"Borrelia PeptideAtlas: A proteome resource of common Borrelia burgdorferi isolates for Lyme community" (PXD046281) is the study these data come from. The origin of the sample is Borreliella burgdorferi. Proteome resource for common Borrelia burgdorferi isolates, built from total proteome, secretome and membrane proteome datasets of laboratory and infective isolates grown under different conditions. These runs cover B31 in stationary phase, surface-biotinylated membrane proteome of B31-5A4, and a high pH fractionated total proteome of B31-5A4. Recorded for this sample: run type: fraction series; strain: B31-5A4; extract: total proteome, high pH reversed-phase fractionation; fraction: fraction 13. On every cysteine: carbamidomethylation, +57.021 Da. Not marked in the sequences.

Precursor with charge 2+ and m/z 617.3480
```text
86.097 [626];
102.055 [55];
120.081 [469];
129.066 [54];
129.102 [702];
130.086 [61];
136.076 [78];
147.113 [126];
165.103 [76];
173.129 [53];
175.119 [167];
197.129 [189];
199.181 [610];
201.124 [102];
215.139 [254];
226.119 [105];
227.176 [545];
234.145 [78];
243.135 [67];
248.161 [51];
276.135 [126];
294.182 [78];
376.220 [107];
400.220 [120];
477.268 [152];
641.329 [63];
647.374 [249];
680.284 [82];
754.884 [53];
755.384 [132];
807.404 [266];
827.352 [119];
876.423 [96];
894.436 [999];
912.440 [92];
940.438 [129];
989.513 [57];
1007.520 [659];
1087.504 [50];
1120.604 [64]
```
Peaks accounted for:
- 147.113: y1
- 248.161: y2
- 376.220: y4
- 477.268: y5
- 647.374: y7
- 807.404: y8
- 894.436: y9
- 1007.520: y10
- 1120.604: y11
- 227.176: b2
- 129.102: y1-H2O
- 130.086: y1-NH3
- 876.423: y9-H2O
- 989.513: y10-H2O
- 199.181: a2
- 129.066: internal GA
- 173.129: internal IS-CO
- 197.129: internal LT-H2O
- 201.124: internal IS
- 215.139: internal LT
- 86.097: imm L/I
Candidate peptides:
1) LLISCGLTGATK 99%
Mods: only the fixed ones
Elemental formula: C53H96N14O17S
Error: +1.3 ppm
Matched intensity: 74%
Observed mass: 1232.681 Da